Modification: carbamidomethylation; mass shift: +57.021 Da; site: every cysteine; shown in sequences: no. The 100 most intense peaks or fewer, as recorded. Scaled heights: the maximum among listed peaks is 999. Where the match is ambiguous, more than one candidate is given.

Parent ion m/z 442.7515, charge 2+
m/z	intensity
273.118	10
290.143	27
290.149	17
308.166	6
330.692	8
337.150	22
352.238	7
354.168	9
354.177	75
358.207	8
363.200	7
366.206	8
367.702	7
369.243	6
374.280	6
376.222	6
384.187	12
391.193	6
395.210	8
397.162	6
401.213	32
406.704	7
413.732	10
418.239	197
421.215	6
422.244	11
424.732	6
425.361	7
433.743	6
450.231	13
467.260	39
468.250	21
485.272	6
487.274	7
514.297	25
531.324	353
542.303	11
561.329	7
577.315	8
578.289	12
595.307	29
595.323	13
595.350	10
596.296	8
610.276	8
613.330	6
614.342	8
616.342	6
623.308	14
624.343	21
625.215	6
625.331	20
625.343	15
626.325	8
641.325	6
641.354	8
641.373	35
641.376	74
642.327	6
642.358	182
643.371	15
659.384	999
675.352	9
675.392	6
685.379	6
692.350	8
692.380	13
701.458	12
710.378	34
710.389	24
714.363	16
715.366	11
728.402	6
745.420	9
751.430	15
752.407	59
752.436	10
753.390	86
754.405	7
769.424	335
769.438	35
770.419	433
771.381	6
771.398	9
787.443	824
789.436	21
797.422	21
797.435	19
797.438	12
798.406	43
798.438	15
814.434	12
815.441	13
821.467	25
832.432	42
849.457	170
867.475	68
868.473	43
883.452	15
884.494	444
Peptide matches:
- PQQIKDR, probability 0.99
Modifications: none
Chemical formula: C37H65N13O12
Theoretical neutral mass: 883.4876 Da
Share of listed intensity explained: 70%
Protein's organism: Chryseobacterium nematophagum
Matched peaks: 273.12 y2-NH3, 290.14 y2, 337.15 b3-NH3, 354.18 b3, 401.21 y3-NH3, 418.24 y3, 433.74 precursor-H2O++, 450.23 b4-NH3, 467.26 b4, 485.27 internal QIKD, 514.30 y4-NH3, 531.32 y4, 595.35 b5, 641.37 y5-H2O, 642.36 y5-NH3, 659.38 y5, 692.38 b6-H2O, 710.38 b6, 769.44 y6-H2O, 770.42 y6-NH3, 787.44 y6, 884.49 precursor

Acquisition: The origin of the sample is Chryseobacterium nematophagum. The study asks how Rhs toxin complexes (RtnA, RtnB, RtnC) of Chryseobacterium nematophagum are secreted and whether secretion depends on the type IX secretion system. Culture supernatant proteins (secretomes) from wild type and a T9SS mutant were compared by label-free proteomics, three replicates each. Sample conditions: material: culture supernatant (secreted proteins); genotype: wild type; time: overnight culture; extract: TCA precipitation. Proteins were subjected to digestion with trypsin. What were the spectra measured on? timsTOF HT.